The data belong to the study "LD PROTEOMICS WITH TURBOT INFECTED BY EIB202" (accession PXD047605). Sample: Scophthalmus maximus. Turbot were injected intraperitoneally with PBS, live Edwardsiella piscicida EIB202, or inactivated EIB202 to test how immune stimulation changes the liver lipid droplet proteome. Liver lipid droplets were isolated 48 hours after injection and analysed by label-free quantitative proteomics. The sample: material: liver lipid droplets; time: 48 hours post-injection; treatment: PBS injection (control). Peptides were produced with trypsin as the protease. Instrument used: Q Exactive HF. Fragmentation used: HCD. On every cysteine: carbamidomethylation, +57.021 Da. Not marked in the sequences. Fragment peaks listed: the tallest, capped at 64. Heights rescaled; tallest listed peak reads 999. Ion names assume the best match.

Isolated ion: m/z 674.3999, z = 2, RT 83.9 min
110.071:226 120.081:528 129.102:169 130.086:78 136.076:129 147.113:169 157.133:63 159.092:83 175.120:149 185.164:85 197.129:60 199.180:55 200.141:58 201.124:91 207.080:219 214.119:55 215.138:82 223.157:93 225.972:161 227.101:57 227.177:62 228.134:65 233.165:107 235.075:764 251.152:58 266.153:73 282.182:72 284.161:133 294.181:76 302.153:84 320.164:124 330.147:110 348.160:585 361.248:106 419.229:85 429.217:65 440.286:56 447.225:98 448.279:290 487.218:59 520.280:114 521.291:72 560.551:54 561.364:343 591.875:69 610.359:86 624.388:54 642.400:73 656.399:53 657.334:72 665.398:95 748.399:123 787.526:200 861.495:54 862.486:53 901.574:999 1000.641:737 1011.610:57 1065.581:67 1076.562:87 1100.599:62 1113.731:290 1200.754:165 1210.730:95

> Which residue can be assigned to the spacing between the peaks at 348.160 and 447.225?
That is a gap of 99.065, so it matches valine (V) (residue mass 99.068).

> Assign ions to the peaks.
y1 (147.113), y3 (361.248), y4 (448.279), y5 (561.364), y7 (787.526), y8 (901.574), y9 (1000.641), y10 (1113.731), y11 (1200.754), b2 (235.075), b3 (348.160), b4 (447.225), y1-18 (129.102), y1-17 (130.086), y11-18^2 (591.875), b3-64 (284.161), b3-18 (330.147), b4-18 (429.217), b6-64 (610.359), b6-17 (657.334), a2 (207.080), a3 (320.164), p-64^2 (642.400), p-18^2 (665.398), internal TL-18 (197.129), internal LI-28 (199.180), internal NL-28 (200.141), internal SL (201.124), internal VN (214.119), internal TL (215.138), internal LI (227.177), internal NL (228.134), internal LVNL (440.286)

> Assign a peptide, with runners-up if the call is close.
M[Oxidation]SLVNLILSTLK (prob. 99%)

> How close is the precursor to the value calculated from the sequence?
The calculated value is m/z 674.3994, and the resulting error is +0.7 ppm.

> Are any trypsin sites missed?
Missed sites: 0.

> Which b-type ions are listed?
b2, b3 and b4.

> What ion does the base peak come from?
The m/z 901.574 peak is y8, meaning the last 8 residues (NLILSTLK), charge 1+.